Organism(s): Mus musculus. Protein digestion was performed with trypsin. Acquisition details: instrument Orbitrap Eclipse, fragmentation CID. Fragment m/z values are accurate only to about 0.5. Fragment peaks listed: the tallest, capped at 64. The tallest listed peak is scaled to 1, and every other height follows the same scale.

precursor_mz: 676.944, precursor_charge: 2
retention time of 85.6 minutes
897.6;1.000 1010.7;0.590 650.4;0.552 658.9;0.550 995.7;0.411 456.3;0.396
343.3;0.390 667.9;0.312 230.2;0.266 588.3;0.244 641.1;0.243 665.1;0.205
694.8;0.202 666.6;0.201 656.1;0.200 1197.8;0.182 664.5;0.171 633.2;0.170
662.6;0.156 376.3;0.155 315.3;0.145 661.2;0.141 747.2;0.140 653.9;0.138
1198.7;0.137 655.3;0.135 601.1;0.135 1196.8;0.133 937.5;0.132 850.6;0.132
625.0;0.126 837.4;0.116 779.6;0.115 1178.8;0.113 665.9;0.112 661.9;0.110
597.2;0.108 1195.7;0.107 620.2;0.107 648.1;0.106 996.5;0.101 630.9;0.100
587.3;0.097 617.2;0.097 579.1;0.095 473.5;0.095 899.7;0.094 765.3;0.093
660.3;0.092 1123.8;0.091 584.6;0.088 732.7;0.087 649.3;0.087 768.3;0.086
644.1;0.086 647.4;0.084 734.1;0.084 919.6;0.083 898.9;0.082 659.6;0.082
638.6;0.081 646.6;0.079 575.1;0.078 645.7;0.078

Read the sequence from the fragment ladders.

With a charge of 2+, the precursor at m/z 676.944 amounts to 1351.873 Da as a neutral molecule.

b series | from N-terminus | start H+ (1.007):
b1 343.3: +342.3 = L/I with the terminal +229.16
b2 456.3: +113.0 = L/I
b4 666.6: +210.3 = a gap (could be L/I + P, in either order)
b5 779.6: +113.0 = L/I
b6 850.6: +71.0 = A
b7 937.5: +86.9 = S
b9 1178.8: +241.3 = a gap (could be L/I + Q, in either order)
From the last b ion to the whole peptide (MH+ - H2O): 156.1 = R

So far the sequence reads [+229.1629]-LL<gap 210.3>LAS<gap 241.3>R, with masses in place of the unread parts. L = Leu or Ile.

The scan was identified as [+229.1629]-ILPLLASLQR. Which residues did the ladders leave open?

PL weighs 210.137, for the gap of 210.3.
LQ weighs 241.143, for the gap of 241.3.
Its calculated mass is 1351.875 Da, and the precursor gives 1351.873.

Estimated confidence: almost certain, 99%
Assignments: {"y8": 897.6, "y9": 1010.7, "b2": 456.3, "b1": 343.3, "precursor-H2O++": 667.9, "b4": 666.6, "a1": 315.3, "b7": 937.5, "b6": 850.6, "b5": 779.6, "b9": 1178.8, "b7-H2O": 919.6, "a4": 638.6}